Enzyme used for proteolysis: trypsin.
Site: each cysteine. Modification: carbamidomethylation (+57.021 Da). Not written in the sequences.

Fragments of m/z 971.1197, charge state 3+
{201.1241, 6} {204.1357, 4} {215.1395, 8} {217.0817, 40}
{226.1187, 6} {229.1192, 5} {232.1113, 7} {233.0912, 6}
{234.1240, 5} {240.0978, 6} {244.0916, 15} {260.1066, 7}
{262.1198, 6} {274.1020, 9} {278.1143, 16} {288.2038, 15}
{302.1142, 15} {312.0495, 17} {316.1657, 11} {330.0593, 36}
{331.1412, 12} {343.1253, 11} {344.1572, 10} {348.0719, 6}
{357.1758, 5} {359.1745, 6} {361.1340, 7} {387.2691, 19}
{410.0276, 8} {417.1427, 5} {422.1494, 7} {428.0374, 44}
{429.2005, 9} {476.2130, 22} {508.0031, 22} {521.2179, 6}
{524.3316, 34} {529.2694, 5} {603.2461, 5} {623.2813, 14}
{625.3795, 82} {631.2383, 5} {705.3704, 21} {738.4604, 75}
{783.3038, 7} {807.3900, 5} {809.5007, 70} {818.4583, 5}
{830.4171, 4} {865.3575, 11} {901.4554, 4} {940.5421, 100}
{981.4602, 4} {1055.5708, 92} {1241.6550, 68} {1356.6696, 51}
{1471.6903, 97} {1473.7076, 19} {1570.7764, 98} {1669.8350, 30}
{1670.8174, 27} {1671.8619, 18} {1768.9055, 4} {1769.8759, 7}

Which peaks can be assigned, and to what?
215.1395 -> internal IT, 217.0817 -> b2, 232.1113 -> internal CV-28, 234.1240 -> internal NF-28, 260.1066 -> internal CV, 262.1198 -> internal NF, 274.1020 -> b3, 278.1143 -> internal YN, 288.2038 -> y2, 302.1142 -> internal DW, 343.1253 -> b4-18, 359.1745 -> internal CVV, 361.1340 -> b4, 387.2691 -> y3, 417.1427 -> internal DDW, 422.1494 -> internal NFC, 429.2005 -> internal VVDD, 476.2130 -> internal PTYN, 521.2179 -> internal NFCV, 524.3316 -> y4, 623.2813 -> internal PTYNF, 625.3795 -> y5, 738.4604 -> y6, 809.5007 -> y7, 940.5421 -> y8, 1055.5708 -> y9, 1241.6550 -> y10, 1356.6696 -> y11, 1471.6903 -> y12, 1570.7764 -> y13, 1669.8350 -> y14, 1768.9055 -> y15

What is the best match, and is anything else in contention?
TDGSPTYNFCVVVDDWDMAITHVIR
Estimated probability: 99%

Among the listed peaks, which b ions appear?
b2, b3 and b4.

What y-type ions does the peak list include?
y2, y3, y4, y5, y6, y7, y8, y9, y10, y11, y12, y13, y14 and y15.